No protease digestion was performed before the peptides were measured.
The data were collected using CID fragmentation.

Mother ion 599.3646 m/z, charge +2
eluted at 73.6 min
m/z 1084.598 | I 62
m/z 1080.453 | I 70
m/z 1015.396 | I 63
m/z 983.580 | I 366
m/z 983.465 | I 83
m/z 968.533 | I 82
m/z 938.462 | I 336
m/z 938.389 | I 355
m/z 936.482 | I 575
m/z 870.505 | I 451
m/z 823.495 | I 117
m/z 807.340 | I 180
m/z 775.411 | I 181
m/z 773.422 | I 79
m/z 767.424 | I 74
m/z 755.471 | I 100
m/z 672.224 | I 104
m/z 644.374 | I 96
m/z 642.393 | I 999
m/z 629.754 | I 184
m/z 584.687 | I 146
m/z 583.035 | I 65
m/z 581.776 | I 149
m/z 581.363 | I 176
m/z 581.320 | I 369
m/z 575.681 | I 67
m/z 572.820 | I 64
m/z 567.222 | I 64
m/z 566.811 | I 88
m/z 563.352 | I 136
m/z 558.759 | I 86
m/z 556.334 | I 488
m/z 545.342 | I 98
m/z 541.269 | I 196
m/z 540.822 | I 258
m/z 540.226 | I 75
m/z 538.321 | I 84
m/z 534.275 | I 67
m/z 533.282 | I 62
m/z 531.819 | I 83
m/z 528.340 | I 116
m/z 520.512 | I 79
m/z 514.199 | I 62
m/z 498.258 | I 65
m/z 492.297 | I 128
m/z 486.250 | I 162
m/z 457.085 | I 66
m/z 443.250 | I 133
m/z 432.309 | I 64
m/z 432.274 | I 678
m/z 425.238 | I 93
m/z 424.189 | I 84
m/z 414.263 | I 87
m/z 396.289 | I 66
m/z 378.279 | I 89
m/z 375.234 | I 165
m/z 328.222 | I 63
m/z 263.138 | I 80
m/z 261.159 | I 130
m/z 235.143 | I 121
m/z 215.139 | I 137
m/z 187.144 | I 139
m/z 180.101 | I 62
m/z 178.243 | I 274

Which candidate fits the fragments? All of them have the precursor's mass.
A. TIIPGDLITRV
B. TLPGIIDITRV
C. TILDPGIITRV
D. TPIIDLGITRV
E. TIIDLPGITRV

The answer is TIIDLPGITRV, option E. Count the b and y ions that match: 8 for A, 6 for B, 10 for C, 4 for D and 13 for E.

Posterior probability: 85%
Runners-up: TLIDLPGITRV (prob. 15%)
Matched peaks, taking the likeliest candidate: 375.234 = y3, 545.342 = y5, 642.393 = y6, 755.471 = y7, 870.505 = y8, 983.580 = y9, 492.297 = y9(2+), 215.139 = b2, 328.222 = b3, 443.250 = b4, 556.334 = b5, 823.495 = b8, 540.822 = b10(2+), 425.238 = b4-H2O, 538.321 = b5-H2O, 531.819 = b10-H2O(2+), 187.144 = a2, 528.340 = a5